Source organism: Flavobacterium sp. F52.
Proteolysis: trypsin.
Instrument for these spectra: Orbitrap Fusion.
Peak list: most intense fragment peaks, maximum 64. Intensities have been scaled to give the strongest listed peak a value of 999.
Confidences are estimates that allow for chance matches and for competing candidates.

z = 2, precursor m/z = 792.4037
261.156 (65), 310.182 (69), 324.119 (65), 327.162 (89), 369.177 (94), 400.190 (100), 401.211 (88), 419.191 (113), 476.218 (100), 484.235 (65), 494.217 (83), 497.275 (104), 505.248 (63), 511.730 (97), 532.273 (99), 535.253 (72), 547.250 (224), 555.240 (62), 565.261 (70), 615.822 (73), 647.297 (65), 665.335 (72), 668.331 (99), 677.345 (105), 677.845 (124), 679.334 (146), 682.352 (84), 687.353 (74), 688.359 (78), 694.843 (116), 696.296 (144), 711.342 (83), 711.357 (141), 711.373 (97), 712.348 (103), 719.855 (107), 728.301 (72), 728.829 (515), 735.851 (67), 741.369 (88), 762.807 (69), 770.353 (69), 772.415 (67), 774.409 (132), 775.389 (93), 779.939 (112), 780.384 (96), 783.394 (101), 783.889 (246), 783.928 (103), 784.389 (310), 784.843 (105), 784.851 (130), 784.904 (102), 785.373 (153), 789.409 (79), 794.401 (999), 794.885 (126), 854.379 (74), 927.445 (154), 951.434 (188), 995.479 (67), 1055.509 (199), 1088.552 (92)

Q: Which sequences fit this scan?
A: TEIGKQFTFIEDR
Conf.: 99%

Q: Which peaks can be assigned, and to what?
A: 419.191 y3 | 532.273 y4 | 679.334 y5 | 780.384 y6 | 927.445 y7 | 1055.509 y8 | 677.345 y11++ | 401.211 b4 | 783.394 p-H2O++ | 783.889 p-NH3++ | 677.845 y11++ M+1 | 784.389 p-NH3++ M+1

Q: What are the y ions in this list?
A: y3, y4, y5, y6, y7, y8 and y11.

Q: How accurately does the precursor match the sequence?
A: The theoretical m/z is 792.4068, which gives an error of -4.0 ppm.

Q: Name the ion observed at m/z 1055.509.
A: Peak m/z 1055.509 -> y8: the last 8 residues (QFTFIEDR), charge 1+.

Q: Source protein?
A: Fmu (Sun) domain-containing protein (NU08_0342, A0A444W4W3, Flavobacterium anhuiense), residues 371 to 383.